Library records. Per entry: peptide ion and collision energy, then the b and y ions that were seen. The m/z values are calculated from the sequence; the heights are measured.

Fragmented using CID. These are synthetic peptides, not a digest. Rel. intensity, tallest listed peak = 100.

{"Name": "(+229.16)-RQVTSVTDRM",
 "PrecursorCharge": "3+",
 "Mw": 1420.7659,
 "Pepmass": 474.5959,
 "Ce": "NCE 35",
 "peaks": [[257.669, 2.6, "b2^2"], [306.159, 25.6, "y2"], [307.203, 7.7, "b3^2"], [357.727, 5.1, "b4^2"], [386.271, 2.6, "b1"], [401.243, 2.6, "b5^2"], [421.186, 2.6, "y3"], [450.777, 10.3, "b6^2"], [454.729, 17.9, "y8^2"], [501.301, 7.7, "b7^2"], [522.234, 10.3, "y4"], [558.814, 100.0, "b8^2"], [621.302, 5.1, "y5"], [708.334, 7.7, "y6"], [809.382, 2.6, "y7"]]}

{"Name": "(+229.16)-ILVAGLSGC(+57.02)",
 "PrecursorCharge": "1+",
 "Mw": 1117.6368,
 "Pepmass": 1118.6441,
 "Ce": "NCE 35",
 "peaks": [[343.254, 13.0, "b1"], [456.338, 37.0, "b2"], [555.407, 68.0, "b3"], [564.245, 3.0, "y6"], [626.444, 54.0, "b4"], [663.313, 3.0, "y7"], [683.465, 66.0, "b5"], [776.397, 7.0, "y8"], [796.549, 100.0, "b6"], [883.581, 76.0, "b7"], [940.603, 23.0, "b8"]]}

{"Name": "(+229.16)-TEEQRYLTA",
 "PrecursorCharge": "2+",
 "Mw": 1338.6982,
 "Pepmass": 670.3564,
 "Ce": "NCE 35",
 "peaks": [[191.103, 1.0, "y2"], [304.187, 2.0, "y3"], [331.218, 11.0, "b1"], [437.235, 36.0, "b5^2"], [460.260, 41.0, "b2"], [505.251, 9.0, "y8^2"], [518.767, 18.0, "b6^2"], [575.309, 51.0, "b7^2"], [589.303, 100.0, "b3"], [623.351, 9.0, "y5"], [625.833, 59.0, "b8^2"], [717.362, 16.0, "b4"], [751.410, 80.0, "y6"], [873.463, 4.0, "b5"], [880.452, 28.0, "y7"], [1009.495, 15.0, "y8"], [1036.526, 2.0, "b6"], [1149.610, 6.0, "b7"]]}

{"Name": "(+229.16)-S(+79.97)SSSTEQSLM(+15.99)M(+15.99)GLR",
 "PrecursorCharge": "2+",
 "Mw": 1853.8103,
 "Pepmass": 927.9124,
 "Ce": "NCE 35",
 "peaks": [[288.203, 2.0, "y2"], [345.224, 8.0, "y3"], [397.169, 17.0, "b1"], [484.201, 6.0, "b2"], [492.260, 7.0, "y4"], [571.233, 10.0, "b3"], [599.284, 4.0, "y10^2"], [639.295, 13.0, "y5"], [642.800, 5.0, "y11^2"], [658.265, 9.0, "b4"], [686.316, 3.0, "y12^2"], [729.832, 6.0, "y13^2"], [752.379, 15.0, "y6"], [759.312, 5.0, "b5"], [839.411, 30.0, "y7"], [888.355, 100.0, "b6"], [967.470, 24.0, "y8"], [1016.414, 21.0, "b7"], [1096.513, 14.0, "y9"], [1103.446, 4.0, "b8"], [1197.560, 18.0, "y10"], [1216.530, 10.0, "b9"], [1284.592, 10.0, "y11"], [1363.565, 11.0, "b10"], [1371.624, 8.0, "y12"], [1458.656, 26.0, "y13"], [1510.600, 6.0, "b11"], [1567.622, 3.0, "b12"], [1680.706, 10.0, "b13"]]}

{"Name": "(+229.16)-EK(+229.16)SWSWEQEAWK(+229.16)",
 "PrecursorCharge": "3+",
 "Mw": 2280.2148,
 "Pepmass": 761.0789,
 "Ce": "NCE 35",
 "peaks": [[359.213, 8.0, "b1"], [376.276, 33.0, "y1"], [402.255, 6.8, "b3^2"], [495.295, 13.6, "b4^2"], [538.811, 25.0, "b5^2"], [562.355, 65.9, "y2"], [631.850, 17.0, "b6^2"], [633.392, 62.5, "y3"], [696.372, 98.9, "b7^2"], [716.471, 3.4, "b2"], [739.867, 3.4, "y9^2"], [803.503, 3.4, "b3"], [824.922, 76.1, "b9^2"], [860.441, 100.0, "b10^2"], [890.493, 27.3, "y5"], [953.480, 22.7, "b11^2"], [962.012, 12.5, "y11^2"], [989.582, 4.5, "b4"], [1019.536, 11.4, "y6"], [1076.614, 6.8, "b5"], [1205.615, 4.5, "y7"], [1262.693, 3.4, "b6"], [1292.647, 8.0, "y8"], [1391.736, 8.0, "b7"], [1478.727, 1.1, "y9"], [1565.759, 1.1, "y10"]]}